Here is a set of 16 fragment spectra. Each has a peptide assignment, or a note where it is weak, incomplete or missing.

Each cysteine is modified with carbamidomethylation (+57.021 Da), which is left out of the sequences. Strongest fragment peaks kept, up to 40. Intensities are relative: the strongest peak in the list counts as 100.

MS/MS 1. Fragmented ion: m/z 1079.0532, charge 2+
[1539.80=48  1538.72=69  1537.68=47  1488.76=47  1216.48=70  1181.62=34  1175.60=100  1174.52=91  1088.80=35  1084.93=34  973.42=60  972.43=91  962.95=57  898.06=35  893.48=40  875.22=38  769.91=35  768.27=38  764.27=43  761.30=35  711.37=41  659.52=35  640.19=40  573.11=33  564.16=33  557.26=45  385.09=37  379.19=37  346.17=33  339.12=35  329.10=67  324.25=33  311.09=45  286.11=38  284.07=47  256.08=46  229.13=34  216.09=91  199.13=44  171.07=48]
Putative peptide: TNLQYPGLANIPSHLEFDK
P(correct): 90%
Modified residues: none
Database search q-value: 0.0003
Annotated peaks: 875.22 = y7 | 972.43 = y8 | 1537.68 = y14 | 216.09 = b2 | 329.10 = b3 | 311.09 = b3-H2O | 973.42 = y8 isotope

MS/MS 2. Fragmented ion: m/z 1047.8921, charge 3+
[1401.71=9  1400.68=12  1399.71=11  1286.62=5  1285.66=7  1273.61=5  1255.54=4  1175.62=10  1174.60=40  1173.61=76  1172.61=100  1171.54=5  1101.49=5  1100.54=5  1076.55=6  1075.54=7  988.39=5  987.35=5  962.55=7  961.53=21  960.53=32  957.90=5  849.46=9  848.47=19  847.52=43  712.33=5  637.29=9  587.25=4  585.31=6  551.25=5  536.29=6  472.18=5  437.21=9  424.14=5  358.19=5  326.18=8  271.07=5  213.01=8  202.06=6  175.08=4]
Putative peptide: IKNWNDSEIATINSGVNLPDLPITVVYR
P(correct): 90%
Modified residues: none
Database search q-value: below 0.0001
Annotated peaks: 175.08 = y1 | 437.21 = y3 | 536.29 = y4 | 637.29 = y5 | 847.52 = y7 | 424.14 = y7²⁺ | 960.53 = y8 | 1075.54 = y9 | 1172.61 = y10 | 1285.66 = y11 | 1399.71 = y12 | 987.35 = b8 | 1100.54 = b9 | 551.25 = b9²⁺ | 1171.54 = b10 | 1255.54 = b11-NH3 | 848.47 = y7 isotope | 961.53 = y8 isotope | 1076.55 = y9 isotope | 1173.61 = y10 isotope | 1286.62 = y11 isotope | 1400.68 = y12 isotope

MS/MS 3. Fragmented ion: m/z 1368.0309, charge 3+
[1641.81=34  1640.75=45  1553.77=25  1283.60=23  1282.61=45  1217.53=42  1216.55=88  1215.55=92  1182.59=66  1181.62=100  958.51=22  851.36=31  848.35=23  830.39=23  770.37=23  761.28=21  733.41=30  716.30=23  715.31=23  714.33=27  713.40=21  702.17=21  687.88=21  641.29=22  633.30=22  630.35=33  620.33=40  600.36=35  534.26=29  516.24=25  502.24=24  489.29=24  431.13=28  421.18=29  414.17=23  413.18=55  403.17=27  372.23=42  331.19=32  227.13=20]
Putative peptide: LLANAHLPGTDLTGAMLPEADFYQAYLPGVNFAGANLQK
P(correct): 90%
Modified residues: none
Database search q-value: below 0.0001
Annotated peaks: 502.24 = y4 | 630.35 = y6 | 848.35 = y8 | 1215.55 = y12 | 227.13 = b2 | 620.33 = b6 | 733.41 = b7 | 687.88 = b14²⁺ | 958.51 = b19²⁺ | 714.33 = b15-H2O²⁺ | 830.39 = b8 or y8-H2O

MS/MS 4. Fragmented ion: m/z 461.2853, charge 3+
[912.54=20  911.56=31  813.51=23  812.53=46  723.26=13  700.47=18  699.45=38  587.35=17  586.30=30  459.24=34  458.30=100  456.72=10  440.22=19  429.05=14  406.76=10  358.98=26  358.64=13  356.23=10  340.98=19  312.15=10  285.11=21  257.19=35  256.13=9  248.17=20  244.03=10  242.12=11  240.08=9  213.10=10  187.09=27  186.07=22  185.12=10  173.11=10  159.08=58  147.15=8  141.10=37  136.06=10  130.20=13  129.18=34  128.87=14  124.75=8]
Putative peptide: GEGAGVVLLKPLTK
P(correct): 99%
Modified residues: none
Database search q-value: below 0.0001
Annotated peaks: 147.15 = y1 | 248.17 = y2 | 124.75 = y2²⁺ | 458.30 = y4 | 586.30 = y5 | 699.45 = y6 | 812.53 = y7 | 406.76 = y7²⁺ | 911.56 = y8 | 456.72 = y8²⁺ | 187.09 = b2 | 244.03 = b3 | 129.18 = y1-H2O | 440.22 = y4-H2O | 159.08 = a2 | 459.24 = y4 isotope | 700.47 = y6 isotope | 813.51 = y7 isotope | 912.54 = y8 isotope

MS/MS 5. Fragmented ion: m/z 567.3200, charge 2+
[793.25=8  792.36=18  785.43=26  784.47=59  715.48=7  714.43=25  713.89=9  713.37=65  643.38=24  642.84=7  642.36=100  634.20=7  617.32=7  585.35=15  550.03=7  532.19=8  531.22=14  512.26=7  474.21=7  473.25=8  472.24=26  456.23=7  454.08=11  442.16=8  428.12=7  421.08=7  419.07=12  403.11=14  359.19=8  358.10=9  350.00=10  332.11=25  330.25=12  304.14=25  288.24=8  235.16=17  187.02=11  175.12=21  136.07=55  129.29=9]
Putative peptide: EGYAAGILAIR
P(correct): 99%
Modified residues: none
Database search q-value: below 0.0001
Annotated peaks: 175.12 = y1 | 288.24 = y2 | 359.19 = y3 | 472.24 = y4 | 585.35 = y5 | 642.36 = y6 | 713.37 = y7 | 784.47 = y8 | 187.02 = b2 | 350.00 = b3 | 421.08 = b4 | 332.11 = b3-H2O | 403.11 = b4-H2O | 531.22 = b6-H2O | 634.20 = a7 | 136.07 = Y immonium | 473.25 = y4 isotope | 785.43 = y8 isotope

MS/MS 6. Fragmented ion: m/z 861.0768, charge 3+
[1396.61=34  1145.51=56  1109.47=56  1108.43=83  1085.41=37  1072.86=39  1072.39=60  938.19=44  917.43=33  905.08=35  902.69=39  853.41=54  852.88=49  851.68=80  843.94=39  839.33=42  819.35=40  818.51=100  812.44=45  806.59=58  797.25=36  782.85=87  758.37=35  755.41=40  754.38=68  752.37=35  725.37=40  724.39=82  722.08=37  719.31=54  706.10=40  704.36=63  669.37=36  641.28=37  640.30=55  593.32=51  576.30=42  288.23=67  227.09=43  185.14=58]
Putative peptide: LVPEGNYYIHSAEGPDDMPAHIR
P(correct): 90%
Modified residues: none
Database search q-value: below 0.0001
Annotated peaks: 288.23 = y2 | 593.32 = y5 | 724.39 = y6 | 839.33 = y7 | 1108.43 = y10 | 905.08 = y16²⁺ | 1072.39 = y19²⁺ | 185.14 = a2 | 725.37 = y6 isotope | 1109.47 = y10 isotope

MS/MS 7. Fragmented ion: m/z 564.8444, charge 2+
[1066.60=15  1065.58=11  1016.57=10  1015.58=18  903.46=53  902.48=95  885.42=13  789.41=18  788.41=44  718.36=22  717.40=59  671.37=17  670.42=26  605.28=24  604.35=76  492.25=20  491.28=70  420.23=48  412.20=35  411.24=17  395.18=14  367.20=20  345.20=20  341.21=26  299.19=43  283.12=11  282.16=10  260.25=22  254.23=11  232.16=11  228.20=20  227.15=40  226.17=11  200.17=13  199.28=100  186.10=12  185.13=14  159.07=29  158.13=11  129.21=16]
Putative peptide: ILNALIACLK
P(correct): 99%
Modified residues: only the fixed ones
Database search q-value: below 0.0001
Annotated peaks: 260.25 = y2 | 420.23 = y3 | 491.28 = y4 | 604.35 = y5 | 717.40 = y6 | 788.41 = y7 | 902.48 = y8 | 1015.58 = y9 | 227.15 = b2 | 341.21 = b3 | 412.20 = b4 | 885.42 = y8-NH3 | 395.18 = b4-NH3 | 199.28 = a2 | 492.25 = y4 isotope | 605.28 = y5 isotope | 718.36 = y6 isotope | 789.41 = y7 isotope | 903.46 = y8 isotope | 1016.57 = y9 isotope

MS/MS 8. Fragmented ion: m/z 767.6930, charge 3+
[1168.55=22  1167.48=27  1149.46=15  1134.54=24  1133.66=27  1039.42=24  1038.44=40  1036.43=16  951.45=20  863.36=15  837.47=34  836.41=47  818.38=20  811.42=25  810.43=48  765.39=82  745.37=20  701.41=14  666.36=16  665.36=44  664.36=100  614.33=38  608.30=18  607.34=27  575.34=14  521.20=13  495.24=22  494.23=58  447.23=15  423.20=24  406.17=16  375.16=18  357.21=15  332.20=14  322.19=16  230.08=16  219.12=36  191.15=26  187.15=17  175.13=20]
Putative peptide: AFLDSSQNDGVESDATGIATFR
P(correct): 99%
Modified residues: none
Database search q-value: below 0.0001
Annotated peaks: 175.13 = y1 | 322.19 = y2 | 423.20 = y3 | 494.23 = y4 | 607.34 = y5 | 664.36 = y6 | 765.39 = y7 | 836.41 = y8 | 951.45 = y9 | 1038.44 = y10 | 1167.48 = y11 | 219.12 = b2 | 332.20 = b3 | 447.23 = b4 | 375.16 = b7²⁺ | 863.36 = b8 | 406.17 = y3-NH3 | 818.38 = y8-H2O | 575.34 = y11-H2O²⁺ | 810.43 = b16-H2O²⁺ | 191.15 = a2 | 495.24 = y4 isotope | 665.36 = y6 isotope | 1039.42 = y10 isotope | 1168.55 = y11 isotope

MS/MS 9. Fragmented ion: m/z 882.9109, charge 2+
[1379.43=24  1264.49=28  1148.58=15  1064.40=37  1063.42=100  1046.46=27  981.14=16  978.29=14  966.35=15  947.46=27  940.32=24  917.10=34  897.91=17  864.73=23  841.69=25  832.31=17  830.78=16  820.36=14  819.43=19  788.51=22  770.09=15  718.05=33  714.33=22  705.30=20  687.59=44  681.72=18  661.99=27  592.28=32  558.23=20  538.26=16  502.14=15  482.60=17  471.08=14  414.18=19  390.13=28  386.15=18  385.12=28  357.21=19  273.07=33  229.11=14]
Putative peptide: SGQLDSNPFNLSDTNR
P(correct): 99%
Modified residues: none
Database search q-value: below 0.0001
Annotated peaks: 390.13 = y3 | 592.28 = y5 | 705.30 = y6 | 819.43 = y7 | 966.35 = y8 | 1063.42 = y9 | 1264.49 = y11 | 1379.43 = y12 | 273.07 = b3 | 386.15 = b4 | 1046.46 = y9-NH3 | 1064.40 = y9 isotope

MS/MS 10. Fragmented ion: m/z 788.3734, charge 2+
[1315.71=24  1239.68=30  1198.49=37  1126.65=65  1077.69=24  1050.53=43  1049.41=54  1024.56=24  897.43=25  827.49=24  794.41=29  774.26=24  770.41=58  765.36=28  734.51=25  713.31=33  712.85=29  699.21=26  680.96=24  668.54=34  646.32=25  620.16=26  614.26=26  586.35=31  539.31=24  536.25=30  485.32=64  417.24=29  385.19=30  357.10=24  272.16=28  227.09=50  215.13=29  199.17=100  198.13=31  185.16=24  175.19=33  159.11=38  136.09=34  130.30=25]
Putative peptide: ELHFMCLGQDLGR
P(correct): 60%
Annotated peaks: 175.19 = y1 | 1049.41 = y9 | 1315.71 = y11-H2O | 215.13 = a2 or y2-NH3 | 1050.53 = y9 isotope

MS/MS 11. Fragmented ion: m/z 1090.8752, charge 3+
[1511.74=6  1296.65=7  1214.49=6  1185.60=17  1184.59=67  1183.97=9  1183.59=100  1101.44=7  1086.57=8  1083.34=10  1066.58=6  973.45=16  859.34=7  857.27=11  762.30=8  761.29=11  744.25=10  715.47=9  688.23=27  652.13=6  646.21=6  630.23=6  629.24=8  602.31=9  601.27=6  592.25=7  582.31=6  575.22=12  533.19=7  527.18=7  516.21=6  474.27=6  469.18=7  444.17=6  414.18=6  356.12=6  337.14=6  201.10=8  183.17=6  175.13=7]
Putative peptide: DITNMADIPSGETTDPTSQIPIEELQLSVR
P(correct): 90%
Modified residues: none
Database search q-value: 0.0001
Annotated peaks: 175.13 = y1 | 474.27 = y4 | 602.31 = y5 | 715.47 = y6 | 973.45 = y8 | 1086.57 = y9 | 1183.59 = y10 | 592.25 = y10²⁺ | 1296.65 = y11 | 1511.74 = y13 | 444.17 = b4 | 575.22 = b5 | 646.21 = b6 | 761.29 = b7 | 1214.49 = b23²⁺ | 629.24 = b6-NH3 | 744.25 = b7-NH3 | 857.27 = b8-NH3 | 201.10 = a2

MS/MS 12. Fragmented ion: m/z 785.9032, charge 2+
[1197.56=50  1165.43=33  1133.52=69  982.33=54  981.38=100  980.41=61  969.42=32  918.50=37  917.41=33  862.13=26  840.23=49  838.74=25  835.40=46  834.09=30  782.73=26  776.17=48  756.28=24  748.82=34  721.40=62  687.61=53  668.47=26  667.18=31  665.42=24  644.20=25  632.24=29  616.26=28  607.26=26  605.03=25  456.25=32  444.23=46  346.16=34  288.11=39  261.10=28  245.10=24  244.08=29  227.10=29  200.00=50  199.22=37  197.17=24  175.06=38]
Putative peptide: LLM(+15.99)SEM(+15.99)LNYGVIR
P(correct): 99%
Modified residues: oxidation on M3 and oxidation on M6
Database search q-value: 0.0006
Annotated peaks: 175.06 = y1 | 288.11 = y2 | 444.23 = y4 | 607.26 = y5 | 721.40 = y6 | 981.38 = y8 | 1197.56 = y10 | 227.10 = b2 | 199.22 = a2 | 346.16 = a3 | 982.33 = y8 isotope

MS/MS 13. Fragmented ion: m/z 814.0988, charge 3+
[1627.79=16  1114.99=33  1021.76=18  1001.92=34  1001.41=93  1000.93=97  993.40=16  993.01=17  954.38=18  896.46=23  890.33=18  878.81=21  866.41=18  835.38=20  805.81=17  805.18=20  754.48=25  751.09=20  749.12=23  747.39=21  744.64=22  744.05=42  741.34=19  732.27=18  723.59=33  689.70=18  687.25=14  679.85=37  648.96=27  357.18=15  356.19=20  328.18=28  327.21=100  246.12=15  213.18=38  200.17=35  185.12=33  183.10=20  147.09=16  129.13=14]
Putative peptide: IVNIPILGDRVDENNEQFQVK
P(correct): 90%
Modified residues: none
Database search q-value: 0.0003
Annotated peaks: 147.09 = y1 | 246.12 = y2 | 1000.93 = y17²⁺ | 1114.99 = y19²⁺ | 213.18 = b2 | 327.21 = b3 | 129.13 = y1-H2O | 356.19 = y3-H2O | 744.64 = y12-H2O²⁺ | 185.12 = a2

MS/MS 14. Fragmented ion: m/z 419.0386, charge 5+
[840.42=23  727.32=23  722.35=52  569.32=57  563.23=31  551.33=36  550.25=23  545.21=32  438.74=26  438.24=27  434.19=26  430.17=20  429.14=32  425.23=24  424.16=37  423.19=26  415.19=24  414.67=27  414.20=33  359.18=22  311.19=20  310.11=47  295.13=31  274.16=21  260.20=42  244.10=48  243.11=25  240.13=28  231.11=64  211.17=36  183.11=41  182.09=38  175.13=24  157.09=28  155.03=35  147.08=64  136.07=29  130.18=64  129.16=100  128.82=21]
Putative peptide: QALEADKHVLCEKPLVLK
P(correct): 90%
Modified residues: only the fixed ones
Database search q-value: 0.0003
Annotated peaks: 147.08 = y1 | 260.20 = y2 | 359.18 = y3 | 569.32 = y5 | 550.25 = y9²⁺ | 157.09 = b3²⁺ | 129.16 = y1-H2O | 243.11 = y2-NH3 | 551.33 = y5-H2O | 182.09 = b2-H2O | 295.13 = b3-H2O | 424.16 = b4-H2O

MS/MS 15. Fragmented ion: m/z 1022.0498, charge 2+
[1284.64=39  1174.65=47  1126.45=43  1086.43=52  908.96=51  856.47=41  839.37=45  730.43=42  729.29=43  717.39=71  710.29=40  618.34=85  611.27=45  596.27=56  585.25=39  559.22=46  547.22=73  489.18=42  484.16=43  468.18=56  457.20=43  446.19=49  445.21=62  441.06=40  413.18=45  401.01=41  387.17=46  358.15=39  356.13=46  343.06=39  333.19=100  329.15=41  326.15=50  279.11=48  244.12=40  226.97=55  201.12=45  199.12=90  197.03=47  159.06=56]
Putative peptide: LIGDTLEQNGWVVATLWK
P(correct): 90%
Modified residues: none
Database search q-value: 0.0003
Annotated peaks: 333.19 = y2 | 547.22 = y4 | 618.34 = y5 | 717.39 = y6 | 908.96 = y16²⁺ | 226.97 = b2 | 199.12 = a2 | 159.06 = W immonium

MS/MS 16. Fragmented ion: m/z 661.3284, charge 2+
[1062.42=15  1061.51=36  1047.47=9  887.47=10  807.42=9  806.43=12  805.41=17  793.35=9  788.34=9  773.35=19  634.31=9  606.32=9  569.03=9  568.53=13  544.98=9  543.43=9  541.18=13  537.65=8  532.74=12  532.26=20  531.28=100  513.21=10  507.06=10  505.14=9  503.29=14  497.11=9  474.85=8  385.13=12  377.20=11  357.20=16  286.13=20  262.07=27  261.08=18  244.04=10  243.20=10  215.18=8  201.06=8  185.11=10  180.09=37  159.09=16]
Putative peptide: LM(+15.99)SSNLEPGMVK
P(correct): 90%
Modified residues: oxidation on M2
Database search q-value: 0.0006
Annotated peaks: 377.20 = y3 | 531.28 = y5 | 887.47 = y8 | 1061.51 = y10 | 261.08 = b2 | 513.21 = y5-H2O | 634.31 = a6 | 773.35 = y7 or b7-H2O | 1062.42 = y10 isotope

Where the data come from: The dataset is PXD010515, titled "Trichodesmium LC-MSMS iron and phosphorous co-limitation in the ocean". The sample was prepared from Trichodesmium erythraeum IMS101. Conditions of this sample: strain: IMS101. Protease used: trypsin. For these measurements the instrument was Orbitrap Fusion. Expect fragment mass errors of up to 0.5 m/z.